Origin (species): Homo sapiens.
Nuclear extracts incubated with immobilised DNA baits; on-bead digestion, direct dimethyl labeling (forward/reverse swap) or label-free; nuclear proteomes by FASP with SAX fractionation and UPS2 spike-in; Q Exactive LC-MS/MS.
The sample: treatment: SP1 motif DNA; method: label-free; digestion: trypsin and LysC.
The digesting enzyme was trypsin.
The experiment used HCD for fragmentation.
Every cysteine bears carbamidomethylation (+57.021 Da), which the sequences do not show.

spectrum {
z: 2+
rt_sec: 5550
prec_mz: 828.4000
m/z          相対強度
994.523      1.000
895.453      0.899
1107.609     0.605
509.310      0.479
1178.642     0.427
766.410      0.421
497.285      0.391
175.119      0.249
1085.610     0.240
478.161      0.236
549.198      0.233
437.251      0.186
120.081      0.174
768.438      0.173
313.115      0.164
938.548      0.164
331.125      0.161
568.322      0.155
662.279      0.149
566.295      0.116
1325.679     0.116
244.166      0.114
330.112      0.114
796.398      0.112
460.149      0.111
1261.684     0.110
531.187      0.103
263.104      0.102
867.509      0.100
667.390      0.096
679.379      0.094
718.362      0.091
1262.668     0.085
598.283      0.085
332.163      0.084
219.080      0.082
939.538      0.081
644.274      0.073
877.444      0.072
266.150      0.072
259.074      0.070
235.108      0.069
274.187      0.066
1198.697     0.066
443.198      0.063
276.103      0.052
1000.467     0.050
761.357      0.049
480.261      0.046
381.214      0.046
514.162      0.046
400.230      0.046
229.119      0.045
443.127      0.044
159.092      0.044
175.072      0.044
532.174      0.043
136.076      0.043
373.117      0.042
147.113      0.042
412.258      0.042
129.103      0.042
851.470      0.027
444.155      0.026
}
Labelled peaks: y1 +R = 175.119 | y2 +V = 274.187 | y3 +Y = 437.251 | y4 +E = 566.295 | y5 +L = 679.379 | y6 +S = 766.410 | y7 +E = 895.453 | y8 +V = 994.523 | y9 +L = 1107.609 | y10 +A = 1178.642 | y11 +M[+15.9949] = 1325.679 | b3 +DSQ = 331.125 | b4 +M[+15.9949] = 478.161 | b5 +A = 549.198 | b6 +L = 662.279 | b7 +V = 761.357 | y7-H2O = 877.444 | y11-CH4SO = 1261.684 | y12-H2O^2 = 718.362 | b3-H2O = 313.115 | b4-H2O = 460.149 | b5-H2O = 531.187 | b5-NH3 = 532.174 | b6-CH4SO = 598.283 | b6-H2O = 644.274 | a2 = 175.072 | prec-CH4SO^2 = 796.398 | int. M[+15.9949]A = 219.080 | int. VE = 229.119 | int. QM[+15.9949] = 276.103 | int. M[+15.9949]AL = 332.163 | imm. Y = 136.076
Best hit: DSQM[+15.9949]ALVESLEYVR (confidence 99%)
Mods: oxidation on M4; Theoretical neutral mass: 1654.7872 Da; Mass error: -1.1 ppm; Explained intensity: 65%; Backbone bonds with an ion: 11 of 13; From protein: Midasin (MDN1, Q9NU22); Position in protein: 4454-4467; Organism: Homo sapiens; Neutral mass: 1654.785 Da; Residues whose order the peaks leave open: D1-Q3